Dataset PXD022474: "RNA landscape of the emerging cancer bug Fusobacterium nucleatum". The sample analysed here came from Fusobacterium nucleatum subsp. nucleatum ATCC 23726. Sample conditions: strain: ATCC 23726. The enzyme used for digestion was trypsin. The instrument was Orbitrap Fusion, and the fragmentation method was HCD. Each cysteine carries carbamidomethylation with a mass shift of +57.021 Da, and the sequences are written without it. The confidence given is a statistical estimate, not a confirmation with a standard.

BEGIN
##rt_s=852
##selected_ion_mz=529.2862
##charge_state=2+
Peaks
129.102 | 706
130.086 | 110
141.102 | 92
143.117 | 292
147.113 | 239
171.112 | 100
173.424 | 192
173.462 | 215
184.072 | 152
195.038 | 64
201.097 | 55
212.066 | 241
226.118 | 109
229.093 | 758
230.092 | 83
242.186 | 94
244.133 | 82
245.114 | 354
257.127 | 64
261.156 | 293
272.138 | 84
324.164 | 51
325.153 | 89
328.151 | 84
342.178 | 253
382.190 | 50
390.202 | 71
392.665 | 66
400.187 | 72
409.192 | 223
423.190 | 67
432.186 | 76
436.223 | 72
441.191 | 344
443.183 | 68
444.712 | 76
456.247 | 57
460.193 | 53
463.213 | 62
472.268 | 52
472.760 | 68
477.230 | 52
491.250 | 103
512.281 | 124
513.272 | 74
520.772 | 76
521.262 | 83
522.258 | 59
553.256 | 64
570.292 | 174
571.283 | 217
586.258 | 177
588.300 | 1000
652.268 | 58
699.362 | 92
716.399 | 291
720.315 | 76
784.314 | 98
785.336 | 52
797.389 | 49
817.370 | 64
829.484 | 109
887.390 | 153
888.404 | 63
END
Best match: NNLKPTENK - 99%
Calculated mass: 1056.5564 Da | Mass error: +1.4 ppm | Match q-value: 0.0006 | Protein's organism: Fusobacterium nucleatum | Measured neutral mass: 1056.558 Da
Peak assignments:
- 588.300: y5
- 229.093: b2
- 129.102: y1-H2O
- 261.156: y2
- 716.399: y6
- 342.178: b3
- 212.066: b2-NH3
- 147.113: y1
- 571.283: y5-NH3
- 570.292: y5-H2O
- 130.086: y1-NH3
- 829.484: y7
- 491.250: y4
- 242.186: internal LK
- 699.362: y6-NH3
- 325.153: b3-NH3
- 328.151: internal PTE
- 244.133: y2-NH3
- 520.772: precursor-NH3^2
- 390.202: y3
- 456.247: internal KPTE
- 201.097: a2
- 472.268: y8^2
- 324.164: b3-H2O